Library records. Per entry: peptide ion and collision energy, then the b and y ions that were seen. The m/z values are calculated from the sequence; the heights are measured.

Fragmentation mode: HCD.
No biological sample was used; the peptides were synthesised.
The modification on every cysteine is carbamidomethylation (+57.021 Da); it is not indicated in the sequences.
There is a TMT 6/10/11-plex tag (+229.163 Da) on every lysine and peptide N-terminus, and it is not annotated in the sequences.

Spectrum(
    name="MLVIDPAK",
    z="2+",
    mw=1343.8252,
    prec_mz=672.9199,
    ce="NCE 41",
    masses=[544.366, 474.295, 361.211, 573.363, 801.474, 376.276, 659.393, 686.447, 447.313, 772.477, 871.545, 984.629],
    heights=[100, 49, 45, 37, 36, 29, 9, 9, 8, 5, 3, 2],
    ann=["y(3)", "b(2)", "b(1)", "b(3)", "b(5)", "y(1)", "y(4)", "b(4)", "y(2)", "y(5)", "y(6)", "y(7)"]
)

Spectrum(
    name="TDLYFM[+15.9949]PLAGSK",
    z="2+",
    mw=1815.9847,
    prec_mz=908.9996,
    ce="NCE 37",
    masses=[446.245, 801.503, 722.392, 559.329, 869.461, 520.329, 591.366, 376.276, 686.381, 463.308, 331.218, 1016.496, 704.450, 948.539, 1226.633, 1095.607, 1258.670, 1441.724],
    heights=[100, 73, 59, 51, 46, 35, 32, 26, 19, 14, 13, 7, 6, 3, 2, 1, 1, 1],
    ann=["b(2)", "y(6)", "b(4)", "b(3)", "b(5)", "y(3)", "y(4)", "y(1)", "y(10)++", "y(2)", "b(1)", "b(6)", "y(5)", "y(7)", "b(8)", "y(8)", "y(9)", "b(11)"]
)

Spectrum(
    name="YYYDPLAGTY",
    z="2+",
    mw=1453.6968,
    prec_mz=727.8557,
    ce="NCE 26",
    masses=[834.387, 1115.561, 1044.524, 1172.583, 182.081, 931.440, 283.129, 340.150, 621.324, 556.297, 1273.630, 393.234, 411.187],
    heights=[100, 61, 60, 20, 16, 16, 13, 6, 5, 4, 3, 2, 2],
    ann=["b(4)", "b(7)", "b(6)", "b(8)", "y(1)", "b(5)", "y(2)", "y(3)", "y(6)", "b(2)", "b(9)", "b(1)", "y(4)"]
)

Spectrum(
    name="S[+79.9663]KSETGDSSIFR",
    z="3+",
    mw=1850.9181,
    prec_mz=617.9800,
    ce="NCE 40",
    masses=[609.336, 175.119, 882.432, 781.384, 322.187, 1098.506, 522.303, 622.302, 397.169, 435.271, 728.386, 724.362, 1011.474, 485.754, 377.717],
    heights=[100, 95, 19, 18, 13, 12, 9, 9, 7, 7, 7, 6, 5, 4, 3],
    ann=["y(5)", "y(1)", "y(8)", "y(7)", "y(2)", "y(10)", "y(4)", "b(7)++", "b(1)", "y(3)", "y(11)++", "y(6)", "y(9)", "b(4)++", "b(2)++"]
)

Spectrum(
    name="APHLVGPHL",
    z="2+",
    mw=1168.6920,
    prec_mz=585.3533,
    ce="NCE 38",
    masses=[535.319, 648.403, 269.161, 301.207, 423.235, 747.471, 324.705, 366.214, 804.493, 402.750, 519.806, 522.303, 869.499, 398.260, 635.388, 374.239, 451.276, 772.446, 901.546],
    heights=[100, 73, 64, 64, 53, 45, 39, 35, 30, 26, 24, 23, 12, 11, 10, 7, 5, 3, 1],
    ann=["b(3)", "b(4)", "y(2)", "b(1)", "y(4)", "b(5)", "b(4)++", "y(3)", "b(6)", "b(6)++", "b(8)++", "y(5)", "y(8)", "b(2)", "y(6)", "b(5)++", "b(7)++", "y(7)", "b(7)"]
)

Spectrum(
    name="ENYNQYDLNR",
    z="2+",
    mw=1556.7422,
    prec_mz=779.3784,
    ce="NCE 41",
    masses=[402.246, 175.119, 473.256, 359.213, 750.362, 636.319, 1156.511, 878.421, 1199.544, 289.162, 517.273, 680.336, 922.438, 1085.501, 1041.484, 808.395],
    heights=[100, 88, 57, 43, 39, 35, 27, 22, 13, 12, 10, 8, 8, 8, 4, 3],
    ann=["y(3)", "y(1)", "b(2)", "b(1)", "b(4)", "b(3)", "b(7)", "b(5)", "y(9)", "y(2)", "y(4)", "y(5)", "y(7)", "y(8)", "b(6)", "y(6)"]
)

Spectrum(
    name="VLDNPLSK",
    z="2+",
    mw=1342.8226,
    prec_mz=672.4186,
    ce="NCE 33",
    masses=[557.350, 673.445, 787.488, 329.239, 671.393, 376.276, 1015.599, 442.323, 463.308, 902.514, 881.529, 968.561, 576.392, 768.445],
    heights=[100, 74, 68, 51, 44, 27, 26, 23, 21, 19, 8, 5, 4, 4],
    ann=["b(3)", "y(4)", "y(5)", "b(1)", "b(4)", "y(1)", "y(7)", "b(2)", "y(2)", "y(6)", "b(6)", "b(7)", "y(3)", "b(5)"]
)

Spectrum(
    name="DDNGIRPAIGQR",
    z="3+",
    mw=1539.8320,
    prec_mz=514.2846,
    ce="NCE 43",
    masses=[641.373, 460.224, 175.119, 631.289, 541.315, 345.197, 544.320, 534.785, 574.267, 360.199, 473.283, 450.740, 598.828, 744.373, 484.293, 619.838, 321.190, 591.327, 683.867, 303.178, 499.267, 797.474, 399.241, 455.783],
    heights=[100, 77, 70, 68, 47, 27, 26, 25, 20, 19, 18, 16, 14, 13, 8, 8, 6, 6, 6, 4, 4, 3, 2, 2],
    ann=["y(6)", "b(2)", "y(1)", "b(4)", "y(10)++", "b(1)", "y(5)", "b(8)++", "b(3)", "y(3)", "y(4)", "b(6)++", "y(11)++", "b(5)", "y(9)++", "b(10)++", "y(6)++", "b(9)++", "b(11)++", "y(2)", "b(7)++", "y(7)", "y(7)++", "y(8)++"]
)

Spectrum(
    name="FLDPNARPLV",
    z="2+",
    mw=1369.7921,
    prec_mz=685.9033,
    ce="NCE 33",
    masses=[605.350, 766.457, 522.295, 377.239, 328.223, 490.323, 627.364, 994.568, 231.170, 881.484, 555.361, 816.445, 887.482],
    heights=[100, 67, 21, 13, 9, 7, 4, 3, 2, 2, 1, 1, 1],
    ann=["b(3)", "y(7)", "b(7)++", "b(1)", "y(3)", "b(2)", "b(9)++", "y(9)", "y(2)", "y(8)", "y(5)", "b(5)", "b(6)"]
)

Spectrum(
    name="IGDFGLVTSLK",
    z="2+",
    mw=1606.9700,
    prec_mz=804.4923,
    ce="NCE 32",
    masses=[515.303, 1093.682, 376.276, 677.440, 343.254, 832.477, 1265.730, 776.508, 931.545, 576.392, 946.613, 489.360, 662.371, 719.393, 1032.593, 400.276, 889.592, 1119.625, 1232.709, 1208.709],
    heights=[100, 54, 32, 32, 29, 25, 25, 21, 21, 18, 18, 11, 11, 11, 11, 7, 7, 7, 7, 4],
    ann=["b(3)", "y(8)", "y(1)", "y(4)", "b(1)", "b(6)", "y(10)", "y(5)", "b(7)", "y(3)", "y(7)", "y(2)", "b(4)", "b(5)", "b(8)", "b(2)", "y(6)", "b(9)", "b(10)", "y(9)"]
)

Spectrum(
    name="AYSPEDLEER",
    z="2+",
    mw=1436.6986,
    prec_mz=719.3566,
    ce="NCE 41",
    masses=[175.119, 546.288, 304.162, 892.425, 301.207, 551.303, 464.271, 661.315, 887.411, 777.398, 974.443, 1137.506, 1005.509, 433.204, 1134.552, 790.358, 444.209],
    heights=[100, 73, 65, 63, 55, 53, 41, 16, 15, 11, 9, 9, 6, 5, 4, 2, 1],
    ann=["y(1)", "y(4)", "y(2)", "b(6)", "b(1)", "b(3)", "b(2)", "y(5)", "y(7)", "b(5)", "y(8)", "y(9)", "b(7)", "y(3)", "b(8)", "y(6)", "y(7)++"]
)

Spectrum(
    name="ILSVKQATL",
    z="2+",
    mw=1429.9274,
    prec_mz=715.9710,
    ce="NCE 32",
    masses=[650.424, 599.900, 343.254, 564.381, 1088.688, 500.352, 456.338, 975.604, 789.503, 543.370, 642.439, 888.572, 233.150, 999.697],
    heights=[100, 89, 67, 56, 47, 35, 33, 32, 23, 19, 14, 9, 2, 2],
    ann=["b(8)++", "b(7)++", "b(1)", "b(6)++", "y(8)", "b(5)++", "b(2)", "y(7)", "y(5)", "b(3)", "b(4)", "y(6)", "y(2)", "b(5)"]
)

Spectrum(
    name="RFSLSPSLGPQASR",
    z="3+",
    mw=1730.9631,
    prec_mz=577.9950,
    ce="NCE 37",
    masses=[615.321, 502.790, 558.299, 587.843, 815.437, 912.490, 728.405, 175.119, 410.748, 279.653, 310.690, 333.188, 461.247, 820.488, 1004.573, 700.398, 459.274, 367.232, 456.749, 999.522, 193.639, 262.151, 733.456, 308.164, 620.372, 386.271, 779.433, 1174.678, 267.173, 364.706, 636.369, 735.917, 1117.657, 533.340, 1112.606, 1199.638],
    heights=[100, 47, 46, 38, 36, 32, 31, 29, 26, 21, 16, 16, 16, 13, 12, 10, 9, 8, 8, 8, 7, 7, 7, 6, 6, 5, 4, 4, 2, 2, 2, 2, 2, 1, 1, 1],
    ann=["y(6)", "b(7)++", "y(5)", "b(9)++", "y(8)", "y(9)", "y(7)", "y(1)", "b(5)++", "y(5)++", "b(3)++", "y(3)", "y(4)", "b(5)", "b(7)", "b(11)++", "b(6)++", "b(4)++", "y(9)++", "y(10)", "b(1)++", "y(2)", "b(4)", "y(6)++", "b(3)", "b(1)", "b(13)++", "b(9)", "b(2)++", "y(7)++", "b(10)++", "b(12)++", "b(8)", "b(2)", "y(11)", "y(12)"]
)